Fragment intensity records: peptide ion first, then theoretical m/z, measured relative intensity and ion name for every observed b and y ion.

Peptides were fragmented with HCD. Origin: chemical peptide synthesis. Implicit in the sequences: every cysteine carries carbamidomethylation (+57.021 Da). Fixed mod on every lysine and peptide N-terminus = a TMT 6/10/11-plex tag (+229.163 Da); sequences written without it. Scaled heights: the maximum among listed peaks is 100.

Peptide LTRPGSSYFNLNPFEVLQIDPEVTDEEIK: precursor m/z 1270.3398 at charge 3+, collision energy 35
343.254/5 [b1+],
376.276/28 [y1+],
489.360/16 [y2+],
600.403/7 [b3+],
618.402/11 [y3+],
619.840/3 [b9++],
644.845/4 [y9++],
676.862/15 [b10++],
733.404/18 [b11++],
747.445/21 [y4+],
790.425/67 [b12++],
838.952/9 [b13++],
862.472/13 [y5+],
912.486/19 [b14++],
928.541/2 [b7+],
963.520/41 [y6+],
977.007/100 [b15++],
1026.541/52 [b16++],
1062.588/15 [y7+],
1083.083/19 [b17++],
1091.605/12 [b8+],
1147.113/17 [b18++],
1191.631/5 [y8+],
1203.655/4 [b19++],
1238.673/6 [b9+],
1261.168/14 [b20++],
1288.683/92 [y9+],
1352.716/9 [b10+],
1403.710/36 [y10+],
1465.800/11 [b11+],
1516.794/18 [y11+],
1579.843/37 [b12+],
1644.853/7 [y12+],
1757.937/6 [y13+],
1857.005/2 [y14+],
1953.007/5 [b15+]

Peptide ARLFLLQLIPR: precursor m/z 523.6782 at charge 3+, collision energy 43
175.119/29 [y1+],
229.158/21 [b2++],
272.172/37 [y2+],
285.700/4 [b3++],
301.207/4 [b1+],
359.234/13 [b4++],
385.256/13 [y3+],
415.776/16 [b5++],
457.308/3 [b2+],
472.318/30 [b6++],
498.340/28 [y4+],
536.347/100 [b7++],
570.393/3 [b3+],
592.889/23 [b8++],
626.398/35 [y5+],
634.914/2 [y10++],
649.432/4 [b9++],
717.461/3 [b4+],
739.482/25 [y6+],
830.545/4 [b5+],
852.567/9 [y7+],
943.629/6 [b6+],
999.635/7 [y8+],
1071.688/8 [b7+],
1112.719/5 [y9+],
1184.772/2 [b8+]

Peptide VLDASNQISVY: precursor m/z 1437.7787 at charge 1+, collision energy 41
329.239/48 [b1+],
442.323/20 [b2+],
557.350/100 [b3+],
628.387/20 [b4+],
715.419/17 [b5+],
829.462/20 [b6+],
957.520/10 [b7+]

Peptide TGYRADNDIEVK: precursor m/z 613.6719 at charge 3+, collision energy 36
354.206/6 [b4++],
376.276/29 [y1+],
447.238/65 [b6++],
475.344/23 [y2+],
504.259/6 [b7++],
551.303/6 [b3+],
561.773/100 [b8++],
604.387/26 [y3+],
618.315/6 [b9++],
682.836/23 [b10++],
717.471/32 [y4+],
732.370/6 [b11++],
754.899/6 [y11++],
946.541/10 [y6+],
1122.538/3 [b8+]

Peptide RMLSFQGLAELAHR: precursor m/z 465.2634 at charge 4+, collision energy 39
156.593/4 [y2++],
175.119/24 [y1+],
192.111/3 [y3++],
248.653/4 [y4++],
312.178/14 [y2+],
313.174/2 [y5++],
348.693/2 [y6++],
359.218/8 [b4++],
383.215/35 [y3+],
386.271/1 [b1+],
432.752/14 [b5++],
496.299/28 [y4+],
496.781/35 [b6++],
525.292/100 [b7++],
581.834/29 [b8++],
617.352/18 [b9++],
625.342/17 [y5+],
681.874/10 [b10++],
696.379/15 [y6+],
717.428/1 [b4+],
864.496/2 [b5+],
992.555/1 [b6+],
1049.576/6 [b7+]

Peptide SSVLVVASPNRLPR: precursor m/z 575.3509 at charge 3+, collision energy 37
175.119/29 [y1+],
271.182/3 [y4++],
272.172/14 [y2+],
317.202/7 [b1+],
376.730/10 [y6++],
385.256/8 [y3+],
404.234/9 [b2+],
420.246/8 [y7++],
455.764/7 [y8++],
503.303/48 [b3+],
505.299/8 [y9++],
554.833/6 [y10++],
611.375/9 [y11++],
616.387/100 [b4+],
655.400/2 [y5+],
660.909/6 [y12++],
670.398/16 [b11++],
704.425/11 [y13++],
715.455/79 [b5+],
726.940/7 [b12++],
752.453/10 [y6+],
775.467/12 [b13++],
814.524/13 [b6+],
839.485/6 [y7+],
885.561/7 [b7+],
910.522/7 [y8+],
972.593/3 [b8+],
1009.590/5 [y9+],
1108.659/2 [y10+]

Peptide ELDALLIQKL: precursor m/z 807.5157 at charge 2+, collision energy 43
359.213/75 [b1+],
472.297/17 [b2+],
489.360/26 [y2+],
587.324/100 [b3+],
617.418/28 [y3+],
658.361/61 [b4+],
730.502/16 [y4+],
771.445/51 [b5+],
843.586/8 [y5+],
884.529/26 [b6+],
956.671/2 [y6+],
997.613/5 [b7+],
1027.708/3 [y7+],
1125.672/2 [b8+],
1142.735/1 [y8+]

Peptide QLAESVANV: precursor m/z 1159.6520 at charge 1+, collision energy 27
303.166/2 [y3+],
358.229/27 [b1+],
471.313/36 [b2+],
542.350/40 [b3+],
671.393/69 [b4+],
758.425/69 [b5+],
802.430/3 [y8+],
857.493/100 [b6+],
928.530/94 [b7+],
1042.573/57 [b8+]

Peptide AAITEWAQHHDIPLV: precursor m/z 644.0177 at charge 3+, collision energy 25
118.086/2 [y1+],
231.170/2 [y2+],
328.223/42 [y3+],
441.307/1 [y4+],
586.376/1 [b4+],
608.317/2 [y10++],
619.330/2 [b9++],
687.859/3 [b10++],
715.419/5 [b5+],
745.373/29 [b11++],
801.915/100 [b12++],
906.983/6 [b14++]

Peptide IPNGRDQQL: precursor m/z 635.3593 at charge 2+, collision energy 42
132.102/3 [y1+],
260.160/3 [y2+],
343.254/100 [b1+],
384.240/6 [b5++],
388.219/1 [y3+],
440.307/1 [b2+],
441.753/19 [b6++],
505.783/4 [b7++],
554.350/9 [b3+],
569.812/2 [b8++],
611.371/9 [b4+],
659.347/2 [y5+],
716.369/5 [y6+],
830.411/6 [y7+],
882.500/2 [b6+],
927.464/96 [y8+]

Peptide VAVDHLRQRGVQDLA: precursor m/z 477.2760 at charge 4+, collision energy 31
400.276/1 [b2+],
530.313/4 [b12+++],
568.655/100 [b13+++],
606.350/10 [b14+++],
614.371/5 [b4+]

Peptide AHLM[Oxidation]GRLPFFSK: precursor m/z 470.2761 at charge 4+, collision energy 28
219.637/12 [b2++],
232.158/10 [y2++],
276.179/9 [b3++],
301.207/6 [b1+],
304.508/2 [b6+++],
305.692/9 [y3++],
342.202/7 [b7+++],
349.696/6 [b4++],
374.553/16 [b8+++],
376.276/29 [y1+],
423.576/35 [b9+++],
427.752/1 [y5++],
438.266/52 [b2+],
456.258/5 [b6++],
463.308/100 [y2+],
472.599/17 [b10+++],
480.946/11 [y10+++],
501.609/7 [b11+++],
512.800/12 [b7++],
551.350/2 [b3+],
561.326/2 [b8++],
590.856/19 [y8++],
610.376/24 [y3+],
634.860/53 [b9++],
664.373/20 [y9++],
708.395/7 [b10++],
720.915/4 [y10++],
757.445/2 [y4+]

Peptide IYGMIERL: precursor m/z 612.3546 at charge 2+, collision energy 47
132.102/5 [y1+],
288.203/31 [y2+],
343.254/52 [b1+],
417.246/10 [y3+],
506.318/25 [b2+],
530.330/3 [y4+],
563.339/100 [b3+],
694.380/53 [b4+],
718.392/5 [y6+],
807.464/7 [b5+],
881.455/13 [y7+]